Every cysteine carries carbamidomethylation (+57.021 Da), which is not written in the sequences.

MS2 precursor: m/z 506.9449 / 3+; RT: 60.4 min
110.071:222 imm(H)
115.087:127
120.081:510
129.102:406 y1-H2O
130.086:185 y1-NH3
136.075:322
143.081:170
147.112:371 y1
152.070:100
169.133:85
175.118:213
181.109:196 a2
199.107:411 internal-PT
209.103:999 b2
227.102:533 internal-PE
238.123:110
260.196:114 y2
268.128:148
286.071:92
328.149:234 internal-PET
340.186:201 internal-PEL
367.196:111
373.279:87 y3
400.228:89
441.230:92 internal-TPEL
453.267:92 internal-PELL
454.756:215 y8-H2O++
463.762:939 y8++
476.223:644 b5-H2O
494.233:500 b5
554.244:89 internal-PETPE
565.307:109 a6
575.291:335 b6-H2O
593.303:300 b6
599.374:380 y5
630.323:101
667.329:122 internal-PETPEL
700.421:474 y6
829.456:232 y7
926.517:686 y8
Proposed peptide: HAPTSVPETPELLK
Conf.: 0.99
Modified residues: none; Formula: C68H111N17O22; Backbone bonds with an ion: 9 of 13; Protein match: Uncharacterized protein (Mp_4g05140, A0AAF6B6J3); Position in protein: 1071-1084; Species: Marchantia polymorpha; Precursor neutral mass: 1517.813 Da; Order taken from the database: H1-A2, P3-S5, P10-E11

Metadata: Organism: Marchantia polymorpha. Experimental condition: run type: fraction series; material: thallus with rhizoids; pooled conditions: Tak-1, Tak-2, Mpfer-1, Mpmri-1; extract: strong cation exchange fractionation; fraction: SCX fraction 8. Proteolysis was carried out with trypsin. Spectra were recorded on Q Exactive Plus using HCD fragmentation.